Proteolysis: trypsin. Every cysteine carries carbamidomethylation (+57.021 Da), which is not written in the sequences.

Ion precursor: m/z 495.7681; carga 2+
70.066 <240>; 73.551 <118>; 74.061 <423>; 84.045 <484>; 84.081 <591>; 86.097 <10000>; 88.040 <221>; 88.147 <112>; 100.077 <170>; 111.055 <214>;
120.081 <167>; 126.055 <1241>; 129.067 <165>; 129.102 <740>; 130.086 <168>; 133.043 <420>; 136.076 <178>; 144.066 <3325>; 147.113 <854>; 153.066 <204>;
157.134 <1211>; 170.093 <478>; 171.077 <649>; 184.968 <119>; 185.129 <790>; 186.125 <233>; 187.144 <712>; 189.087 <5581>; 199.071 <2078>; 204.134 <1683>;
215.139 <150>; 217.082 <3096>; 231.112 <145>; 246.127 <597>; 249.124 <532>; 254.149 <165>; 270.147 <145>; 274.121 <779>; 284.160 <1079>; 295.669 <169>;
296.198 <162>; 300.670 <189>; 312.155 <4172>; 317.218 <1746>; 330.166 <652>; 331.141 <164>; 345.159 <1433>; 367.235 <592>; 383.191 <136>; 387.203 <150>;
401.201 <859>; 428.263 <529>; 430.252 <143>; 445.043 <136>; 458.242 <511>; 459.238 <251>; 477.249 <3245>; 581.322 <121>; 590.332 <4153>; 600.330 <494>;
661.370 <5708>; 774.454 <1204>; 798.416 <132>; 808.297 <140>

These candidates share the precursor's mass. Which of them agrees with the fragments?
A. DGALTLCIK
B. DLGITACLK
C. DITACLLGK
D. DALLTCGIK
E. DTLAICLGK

Answer E: DTLAICLGK. Series b and y, matched ions: 1 for A, 1 for B, 8 for C, 3 for D and 11 for E.

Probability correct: 0.99
Annotated peaks: imm. T 74.061, imm. K-NH3 84.081, imm. L/I 86.097, a1+ 88.040, y1-H2O+ 129.102, y1-NH3+ 130.086, imm. C(cam) 133.043, y1+ 147.113, internal-LA-CO 157.134, internal-LA 185.129, y2-H2O+ 186.125, internal-TL-CO 187.144, a2+ 189.087, b2-H2O+ 199.071, y2+ 204.134, internal-TL 215.139, b2+ 217.082, internal-IC-CO 246.127, internal-IC 274.121, y5++ 295.669, b3-H2O+ 312.155, y3+ 317.218, b3+ 330.166, internal-CLG 331.141, internal-AIC 345.159, b4-H2O+ 383.191, b4+ 401.201, internal-LAIC 458.242, y4-H2O+ 459.238, y4+ 477.249, y5+ 590.332, y6+ 661.370, y7+ 774.454